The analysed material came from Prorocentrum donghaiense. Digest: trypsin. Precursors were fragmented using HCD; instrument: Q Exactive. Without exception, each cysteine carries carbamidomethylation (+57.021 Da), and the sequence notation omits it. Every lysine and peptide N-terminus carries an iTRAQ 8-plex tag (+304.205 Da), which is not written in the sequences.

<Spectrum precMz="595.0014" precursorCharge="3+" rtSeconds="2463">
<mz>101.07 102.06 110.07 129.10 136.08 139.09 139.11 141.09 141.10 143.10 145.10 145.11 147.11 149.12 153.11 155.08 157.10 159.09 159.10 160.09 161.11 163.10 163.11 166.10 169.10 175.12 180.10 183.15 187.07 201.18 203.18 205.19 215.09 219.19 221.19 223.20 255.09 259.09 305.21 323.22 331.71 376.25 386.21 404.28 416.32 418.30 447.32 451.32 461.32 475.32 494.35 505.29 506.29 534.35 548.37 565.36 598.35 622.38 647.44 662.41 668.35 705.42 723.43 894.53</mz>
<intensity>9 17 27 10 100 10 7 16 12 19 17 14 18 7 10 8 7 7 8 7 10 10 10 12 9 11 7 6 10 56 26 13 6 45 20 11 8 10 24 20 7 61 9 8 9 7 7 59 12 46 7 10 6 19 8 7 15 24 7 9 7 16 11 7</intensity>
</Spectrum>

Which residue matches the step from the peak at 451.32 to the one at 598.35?
Here the gap is 147.03, a match for methionine (M) with oxidation with its residue mass of 147.04.

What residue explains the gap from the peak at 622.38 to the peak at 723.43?
The difference is 101.05, which corresponds to threonine (T), residue mass 101.05.

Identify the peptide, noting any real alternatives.
AVFTYGELM[+15.9949]K
Probability correct: 0.99

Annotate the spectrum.
451.32 y1, 598.35 y2, 376.25 b1, 475.32 b2, 622.38 b3, 723.43 b4, 534.35 y2-64, 647.44 y3-64, 705.42 b4-18, 447.32 a2, 102.06 imm(E), 136.08 imm(Y), 305.21 cleaved tag

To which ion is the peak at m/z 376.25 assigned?
The ion at m/z 376.25 is b1, corresponding to the first residue (A), charge 1+.